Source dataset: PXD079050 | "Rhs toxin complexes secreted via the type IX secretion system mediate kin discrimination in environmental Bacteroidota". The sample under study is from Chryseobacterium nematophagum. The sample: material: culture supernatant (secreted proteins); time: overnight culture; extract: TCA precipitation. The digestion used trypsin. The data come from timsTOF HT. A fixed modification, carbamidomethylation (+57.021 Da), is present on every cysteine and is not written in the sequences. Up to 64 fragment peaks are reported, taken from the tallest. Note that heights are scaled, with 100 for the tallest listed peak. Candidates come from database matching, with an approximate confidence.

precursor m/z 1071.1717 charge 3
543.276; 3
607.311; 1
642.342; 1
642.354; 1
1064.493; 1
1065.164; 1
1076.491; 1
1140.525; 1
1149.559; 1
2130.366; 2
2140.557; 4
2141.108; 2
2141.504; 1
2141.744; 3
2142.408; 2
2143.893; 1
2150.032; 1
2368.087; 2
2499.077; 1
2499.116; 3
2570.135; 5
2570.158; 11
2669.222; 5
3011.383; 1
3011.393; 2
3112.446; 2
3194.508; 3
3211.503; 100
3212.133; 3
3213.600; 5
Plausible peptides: {"VTDNLVAMSEEFNHGIKDFDLNDDTMLK": "fairly high, 90%"}
Modified residues: none
Molecular formula: C138H215N35O49S2
Monoisotopic mass: 3210.4849 Da
Precursor mass error: +2.6 ppm
Intensity explained: 77%
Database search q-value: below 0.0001
Taxon: Chryseobacterium nematophagum
Peak assignments: 543.28 is b5, 607.31 is y5, 642.34 is b6, 1064.49 is y9, 1065.16 is p-H2O(3+), 2368.09 is y20, 2499.12 is y21, 2570.16 is y22, 2669.22 is y23, 3011.38 is y26, 3112.45 is y27, 3211.50 is p